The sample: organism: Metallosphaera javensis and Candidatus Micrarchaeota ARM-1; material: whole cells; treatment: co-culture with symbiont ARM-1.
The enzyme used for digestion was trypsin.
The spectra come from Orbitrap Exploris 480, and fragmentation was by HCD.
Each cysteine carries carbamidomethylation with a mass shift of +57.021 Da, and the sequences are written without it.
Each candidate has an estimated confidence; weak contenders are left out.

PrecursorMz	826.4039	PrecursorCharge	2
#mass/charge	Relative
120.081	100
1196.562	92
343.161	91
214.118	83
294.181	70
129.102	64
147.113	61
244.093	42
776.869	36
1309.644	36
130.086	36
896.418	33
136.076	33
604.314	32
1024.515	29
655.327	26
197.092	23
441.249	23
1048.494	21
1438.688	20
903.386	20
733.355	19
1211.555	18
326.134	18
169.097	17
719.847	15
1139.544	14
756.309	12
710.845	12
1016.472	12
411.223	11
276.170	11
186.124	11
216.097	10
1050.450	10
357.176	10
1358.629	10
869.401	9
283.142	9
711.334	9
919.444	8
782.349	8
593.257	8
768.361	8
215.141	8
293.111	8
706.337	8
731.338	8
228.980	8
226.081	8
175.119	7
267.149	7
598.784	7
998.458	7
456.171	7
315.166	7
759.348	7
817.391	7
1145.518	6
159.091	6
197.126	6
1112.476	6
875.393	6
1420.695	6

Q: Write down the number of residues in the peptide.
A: It contains 13 residues.

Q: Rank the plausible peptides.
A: VNELGDKYEYFFK
Est. probability: 99%

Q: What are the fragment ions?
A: Imm-F 120.081; y1-H2O 129.102; y1-NH3 130.086; Imm-Y 136.076; y1 147.113; a2 186.124; b2-NH3 197.092; b2 214.118; int. NE-CO 216.097; int. NE-H2O 226.081; int. NE 244.093; y2-H2O 276.170; int. YE 293.111; y2 294.181; a3 315.166; b3-NH3 326.134; b3 343.161; int. NEL 357.176; y3 441.249; y9^2 598.784; y4 604.314; y10^2 655.327; y11-H2O^2 710.845; y11-NH3^2 711.334; y11^2 719.847; y5 733.355; y12-NH3^2 768.361; y12^2 776.869; p-H2O^2 817.391; y6 896.418; b8 919.444; y7 1024.515; b9 1048.494; y8 1139.544; y9 1196.562; b10 1211.555; y10 1309.644; b11 1358.629; y11 1438.688

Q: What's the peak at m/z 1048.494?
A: The peak at m/z 1048.494 belongs to b9, i.e. the first 9 residues (VNELGDKYE), charge 1+.

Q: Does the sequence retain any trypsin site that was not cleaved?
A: 1: after K7.